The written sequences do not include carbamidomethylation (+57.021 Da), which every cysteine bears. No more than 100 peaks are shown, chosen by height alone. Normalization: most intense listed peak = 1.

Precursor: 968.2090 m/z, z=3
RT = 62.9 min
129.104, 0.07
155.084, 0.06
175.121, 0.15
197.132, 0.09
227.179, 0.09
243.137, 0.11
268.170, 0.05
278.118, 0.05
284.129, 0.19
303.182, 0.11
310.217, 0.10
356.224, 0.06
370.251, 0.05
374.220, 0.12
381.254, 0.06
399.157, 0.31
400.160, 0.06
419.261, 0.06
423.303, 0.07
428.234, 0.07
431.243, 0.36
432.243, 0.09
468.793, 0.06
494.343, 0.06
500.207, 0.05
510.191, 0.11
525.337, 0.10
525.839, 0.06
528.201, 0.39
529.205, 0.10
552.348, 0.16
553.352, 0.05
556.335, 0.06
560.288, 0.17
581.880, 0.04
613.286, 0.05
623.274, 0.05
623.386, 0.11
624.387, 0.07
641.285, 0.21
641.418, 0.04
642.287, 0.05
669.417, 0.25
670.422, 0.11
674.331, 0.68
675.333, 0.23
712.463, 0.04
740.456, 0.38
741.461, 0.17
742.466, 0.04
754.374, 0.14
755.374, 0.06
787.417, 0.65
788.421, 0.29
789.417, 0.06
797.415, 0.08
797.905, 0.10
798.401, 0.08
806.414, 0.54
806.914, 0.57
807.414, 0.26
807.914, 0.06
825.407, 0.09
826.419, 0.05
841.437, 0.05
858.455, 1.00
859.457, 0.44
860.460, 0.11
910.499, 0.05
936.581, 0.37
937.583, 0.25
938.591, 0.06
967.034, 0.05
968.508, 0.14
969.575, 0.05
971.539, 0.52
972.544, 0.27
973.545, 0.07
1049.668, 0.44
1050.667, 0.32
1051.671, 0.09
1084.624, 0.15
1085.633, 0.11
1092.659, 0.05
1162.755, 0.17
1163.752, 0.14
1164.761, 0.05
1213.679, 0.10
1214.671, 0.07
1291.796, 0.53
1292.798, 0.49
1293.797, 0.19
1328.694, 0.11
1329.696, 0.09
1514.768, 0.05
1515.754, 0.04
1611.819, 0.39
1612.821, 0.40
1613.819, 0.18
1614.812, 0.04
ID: KIQWIAPVILEPGEDELLALNEGAQR, almost certain, 99%
PTMs: none | Calculated monoisotopic mass: 2901.5600 Da | Precursor error: +15.5 ppm | Bonds covered: 22 of 25 | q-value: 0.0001 | Measured neutral mass: 2901.605 Da | Stretches of unproven order: K1-Q3, G13-E14
Peak assignments:
155.084  int PG
175.121  y1
197.132  int PV
227.179  int IL
243.137  int LE
268.170  int APV
284.129  int EPG
303.182  y2
310.217  int PVI
356.224  int ILE
370.251  b3
374.220  y3
381.254  int IAPV
399.157  int PGED
400.160  int PGED isotope
419.261  b7++
423.303  int PVIL
428.234  int IQW
431.243  y4
432.243  y4 isotope
468.793  b8++
525.337  b9++
525.839  b9++ isotope
528.201  int PGEDE
529.205  int PGEDE isotope
552.348  int PVILE
553.352  int PVILE isotope
556.335  b4
560.288  y5
581.880  b10++
641.285  int PGEDEL
641.418  a5
642.287  int PGEDEL isotope
669.417  b5
670.422  b5 isotope
674.331  y6
675.333  y6 isotope
712.463  a6
740.456  b6
741.461  b6 isotope
742.466  b6 2nd isotope
787.417  y7
788.421  y7 isotope
789.417  y7 2nd isotope
797.415  y15-H2O++
797.905  y15-NH3++
798.401  y15-NH3++ isotope
806.414  y15++
806.914  y15++ isotope
807.414  y15++ 2nd isotope
807.914  y15++ 3rd isotope
858.455  y8
859.457  y8 isotope
860.460  y8 2nd isotope
936.581  b8
937.583  b8 isotope
938.591  b8 2nd isotope
971.539  y9
972.544  y9 isotope
973.545  y9 2nd isotope
1049.668  b9
1050.667  b9 isotope
1051.671  b9 2nd isotope
1084.624  y10
1085.633  y10 isotope
1162.755  b10
1163.752  b10 isotope
1164.761  b10 2nd isotope
1213.679  y11
1291.796  b11
1292.798  b11 isotope
1293.797  b11 2nd isotope
1328.694  y12
1329.696  y12 isotope
1514.768  y14
1611.819  y15
1612.821  y15 isotope
1613.819  y15 2nd isotope
1614.812  y15 3rd isotope

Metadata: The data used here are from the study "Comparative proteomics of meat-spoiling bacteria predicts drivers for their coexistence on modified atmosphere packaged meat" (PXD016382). Proteolysis: trypsin. MS instrument: Q Exactive HF-X | fragmentation: HCD.